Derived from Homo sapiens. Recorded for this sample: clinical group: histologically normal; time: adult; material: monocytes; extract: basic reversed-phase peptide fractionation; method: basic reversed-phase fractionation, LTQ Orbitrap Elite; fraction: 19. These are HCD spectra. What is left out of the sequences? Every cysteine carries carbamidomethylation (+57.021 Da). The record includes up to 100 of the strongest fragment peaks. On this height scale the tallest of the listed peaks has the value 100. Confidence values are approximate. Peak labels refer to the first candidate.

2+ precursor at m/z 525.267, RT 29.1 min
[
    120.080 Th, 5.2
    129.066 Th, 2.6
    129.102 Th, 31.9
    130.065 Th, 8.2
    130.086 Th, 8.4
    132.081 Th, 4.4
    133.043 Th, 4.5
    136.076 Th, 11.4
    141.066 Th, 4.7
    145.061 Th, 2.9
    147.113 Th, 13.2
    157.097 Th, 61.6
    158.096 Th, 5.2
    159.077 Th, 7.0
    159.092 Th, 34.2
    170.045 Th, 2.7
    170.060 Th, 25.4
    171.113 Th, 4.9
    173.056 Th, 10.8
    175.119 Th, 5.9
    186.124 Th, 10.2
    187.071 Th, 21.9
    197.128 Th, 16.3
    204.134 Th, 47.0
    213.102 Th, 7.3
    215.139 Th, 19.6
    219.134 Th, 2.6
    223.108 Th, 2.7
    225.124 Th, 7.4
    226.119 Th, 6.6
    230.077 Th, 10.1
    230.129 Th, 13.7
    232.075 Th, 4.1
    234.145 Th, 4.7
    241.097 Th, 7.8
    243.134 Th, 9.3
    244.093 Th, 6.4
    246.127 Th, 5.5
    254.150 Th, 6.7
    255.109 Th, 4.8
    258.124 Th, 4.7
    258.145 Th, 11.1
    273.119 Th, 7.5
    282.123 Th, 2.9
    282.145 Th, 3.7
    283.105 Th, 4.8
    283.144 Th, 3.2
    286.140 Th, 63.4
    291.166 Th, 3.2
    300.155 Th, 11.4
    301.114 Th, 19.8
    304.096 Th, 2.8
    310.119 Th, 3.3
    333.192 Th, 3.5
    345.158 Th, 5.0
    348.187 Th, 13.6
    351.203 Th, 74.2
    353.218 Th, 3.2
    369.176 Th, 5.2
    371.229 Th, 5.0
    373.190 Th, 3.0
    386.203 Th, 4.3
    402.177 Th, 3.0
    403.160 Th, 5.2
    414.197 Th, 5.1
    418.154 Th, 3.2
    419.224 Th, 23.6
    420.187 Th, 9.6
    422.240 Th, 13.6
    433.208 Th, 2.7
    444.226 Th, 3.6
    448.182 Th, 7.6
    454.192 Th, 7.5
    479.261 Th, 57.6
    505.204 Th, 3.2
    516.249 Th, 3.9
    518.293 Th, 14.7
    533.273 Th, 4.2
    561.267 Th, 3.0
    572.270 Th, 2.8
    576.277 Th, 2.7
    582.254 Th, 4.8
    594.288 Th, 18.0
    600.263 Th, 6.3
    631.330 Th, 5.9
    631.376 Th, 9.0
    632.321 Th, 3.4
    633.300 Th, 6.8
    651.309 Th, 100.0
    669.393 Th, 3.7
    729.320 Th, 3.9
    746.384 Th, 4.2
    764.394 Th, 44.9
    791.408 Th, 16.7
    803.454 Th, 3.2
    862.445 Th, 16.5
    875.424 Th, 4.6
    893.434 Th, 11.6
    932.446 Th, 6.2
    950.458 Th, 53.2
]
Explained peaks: {"y1": 147.113, "y2": 204.134, "y3": 351.203, "y4": 422.240, "y5": 479.261, "y6": 594.288, "y7": 651.309, "y8": 764.394, "y9": 893.434, "y10": 950.458, "b2": 157.097, "b3": 286.140, "y1-NH3": 130.086, "y2-H2O": 186.124, "y3-H2O": 333.192, "y6-H2O": 576.277, "y7-H2O": 633.300, "y8-H2O": 746.384, "y9-H2O": 875.424, "y10-H2O": 932.446, "a2": 129.102, "a3": 258.145, "int GA": 129.066, "int GD-CO": 145.061, "int GE-CO": 159.077, "int LG": 171.113, "int GD": 173.056, "int GE": 187.071, "int EL-CO": 215.139, "int EL-H2O": 225.124, "int GDG": 230.077, "int EL": 243.134, "int DGA": 244.093, "int GEL-H2O": 282.145, "int GEL": 300.155, "int GDGA": 301.114, "imm F": 120.080}
Top candidate: VGELGDGAFGK (0.99)
Chemical formula: C46H72N12O16; Taxon: Homo sapiens; Precursor neutral mass: 1048.519 Da